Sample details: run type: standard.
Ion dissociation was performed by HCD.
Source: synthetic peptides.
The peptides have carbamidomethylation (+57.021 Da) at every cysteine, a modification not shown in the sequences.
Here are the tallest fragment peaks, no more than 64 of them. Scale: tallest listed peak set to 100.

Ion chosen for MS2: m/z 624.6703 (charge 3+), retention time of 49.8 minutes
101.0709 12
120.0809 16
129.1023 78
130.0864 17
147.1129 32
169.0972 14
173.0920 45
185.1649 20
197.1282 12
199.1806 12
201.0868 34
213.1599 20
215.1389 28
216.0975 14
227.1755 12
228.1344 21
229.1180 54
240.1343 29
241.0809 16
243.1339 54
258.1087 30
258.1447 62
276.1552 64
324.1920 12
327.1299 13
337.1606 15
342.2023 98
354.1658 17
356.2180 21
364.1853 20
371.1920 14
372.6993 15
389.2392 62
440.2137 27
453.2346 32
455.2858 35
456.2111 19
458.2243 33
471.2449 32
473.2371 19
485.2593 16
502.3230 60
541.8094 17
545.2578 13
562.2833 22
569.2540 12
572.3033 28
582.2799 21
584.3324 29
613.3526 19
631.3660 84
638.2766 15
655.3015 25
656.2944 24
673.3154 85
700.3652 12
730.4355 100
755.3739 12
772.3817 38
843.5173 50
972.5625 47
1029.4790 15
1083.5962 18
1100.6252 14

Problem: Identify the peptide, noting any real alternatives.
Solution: AEKESQVQELVELIEK
Confidence in the match: confident
Alternative assignments: n/a

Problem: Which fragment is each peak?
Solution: 101.0709 [immonium Q], 129.1023 [y1-H2O], 130.0864 [y1-NH3], 147.1129 [y1], 173.0920 [a2], 185.1649 [internal-LV-CO], 199.1806 [internal-LI-CO], 201.0868 [b2], 213.1599 [internal-LV], 215.1389 [internal-EL-CO], 216.0975 [internal-SQ], 227.1755 [internal-LI], 228.1344 [internal-QV], 229.1180 [internal-VE], 243.1339 [internal-EL], 258.1087 [internal-QE], 258.1447 [y2-H2O], 276.1552 [y2], 324.1920 [internal-ELV-H2O], 337.1606 [b6 2+], 342.2023 [internal-ELV], 356.2180 [internal-ELI], 371.1920 [internal-QEL], 389.2392 [y3], 440.2137 [b4-H2O], 455.2858 [internal-LVEL], 458.2243 [b4], 471.2449 [internal-ELVE], 473.2371 [internal-KESQ], 485.2593 [internal-ELIE], 502.3230 [y4], 541.8094 [y9-H2O 2+], 545.2578 [b5], 613.3526 [y5-H2O], 631.3660 [y5], 655.3015 [b6-H2O], 656.2944 [b6-NH3], 673.3154 [b6], 730.4355 [y6], 772.3817 [b7], 843.5173 [y7], 972.5625 [y8], 1029.4790 [b9], 1083.5962 [y9-NH3], 1100.6252 [y9]

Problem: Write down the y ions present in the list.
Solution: y1, y2, y3, y4, y5, y6, y7, y8 and y9.

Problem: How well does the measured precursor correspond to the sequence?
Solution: Calculated m/z 624.6702 implies an error of +0.2 ppm.

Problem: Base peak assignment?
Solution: That peak, m/z 730.4355, is y6: the last 6 residues (VELIEK), charge 1+.

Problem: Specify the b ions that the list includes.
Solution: b2, b4, b5, b6, b7 and b9.